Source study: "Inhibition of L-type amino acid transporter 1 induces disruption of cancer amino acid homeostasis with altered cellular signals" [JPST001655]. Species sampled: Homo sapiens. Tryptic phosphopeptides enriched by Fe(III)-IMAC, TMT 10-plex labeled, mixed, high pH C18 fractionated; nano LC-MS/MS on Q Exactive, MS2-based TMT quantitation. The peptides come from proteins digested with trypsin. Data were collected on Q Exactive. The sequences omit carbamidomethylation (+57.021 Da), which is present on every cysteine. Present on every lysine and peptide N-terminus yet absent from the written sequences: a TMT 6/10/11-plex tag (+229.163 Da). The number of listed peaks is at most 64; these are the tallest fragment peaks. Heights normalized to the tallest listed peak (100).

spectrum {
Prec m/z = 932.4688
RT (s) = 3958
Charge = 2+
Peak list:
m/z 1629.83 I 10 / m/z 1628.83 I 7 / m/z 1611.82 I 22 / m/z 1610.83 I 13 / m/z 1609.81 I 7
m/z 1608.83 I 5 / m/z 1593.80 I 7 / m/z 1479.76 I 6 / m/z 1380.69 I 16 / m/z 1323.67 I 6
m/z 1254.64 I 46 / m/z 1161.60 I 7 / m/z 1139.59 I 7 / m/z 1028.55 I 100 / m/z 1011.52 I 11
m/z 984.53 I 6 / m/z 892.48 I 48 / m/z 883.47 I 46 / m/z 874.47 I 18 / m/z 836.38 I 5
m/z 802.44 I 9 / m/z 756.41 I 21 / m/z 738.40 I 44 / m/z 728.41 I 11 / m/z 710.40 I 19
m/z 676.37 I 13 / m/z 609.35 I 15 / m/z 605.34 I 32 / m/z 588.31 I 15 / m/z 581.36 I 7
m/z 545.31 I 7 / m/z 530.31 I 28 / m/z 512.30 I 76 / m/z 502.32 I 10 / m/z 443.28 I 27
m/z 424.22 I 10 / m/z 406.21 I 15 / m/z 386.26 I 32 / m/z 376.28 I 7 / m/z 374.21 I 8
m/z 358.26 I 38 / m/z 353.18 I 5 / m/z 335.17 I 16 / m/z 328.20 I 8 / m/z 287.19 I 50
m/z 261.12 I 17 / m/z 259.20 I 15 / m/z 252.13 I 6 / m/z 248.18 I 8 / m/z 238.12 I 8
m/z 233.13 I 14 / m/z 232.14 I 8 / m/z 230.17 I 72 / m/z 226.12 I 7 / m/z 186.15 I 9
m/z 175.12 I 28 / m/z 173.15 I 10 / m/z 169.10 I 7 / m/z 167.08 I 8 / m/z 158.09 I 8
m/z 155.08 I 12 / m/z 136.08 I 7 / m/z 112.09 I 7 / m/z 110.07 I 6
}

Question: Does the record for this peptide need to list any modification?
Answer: Yes. Modification list: phosphorylation on S4.

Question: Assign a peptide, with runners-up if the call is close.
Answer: GVGS(ph)PEPGPTAPYLGR (90%)

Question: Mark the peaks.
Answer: 112.09 Imm-R-17 | 136.08 Imm-Y | 155.08 internal PG | 158.09 y1-17 | 169.10 internal AP | 175.12 y1 | 230.17 whole tag | 232.14 y2 | 233.13 internal PY-28 | 252.13 internal PGP | 259.20 a1 | 261.12 internal PY | 287.19 b1 | 328.20 y3-17 | 353.18 internal PGPT | 358.26 a2 | 374.21 internal PYL | 386.26 b2 | 424.22 internal PGPTA | 443.28 b3 | 512.30 b4-98 | 588.31 y5-17 | 605.34 y5 | 609.35 b5-98 | 676.37 y6 | 738.40 b6-98 | 836.38 b6 | 874.47 y8 | 883.47 prec-98^2+ | 892.48 b8-98 | 1011.52 y10-17 | 1028.55 y10 | 1139.59 y11-18 | 1161.60 b11-98 | 1254.64 y12 | 1323.67 y13-98 | 1380.69 y14-98 | 1479.76 y15-98

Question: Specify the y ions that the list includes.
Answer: y1, y2, y5, y6, y8, y10 and y12.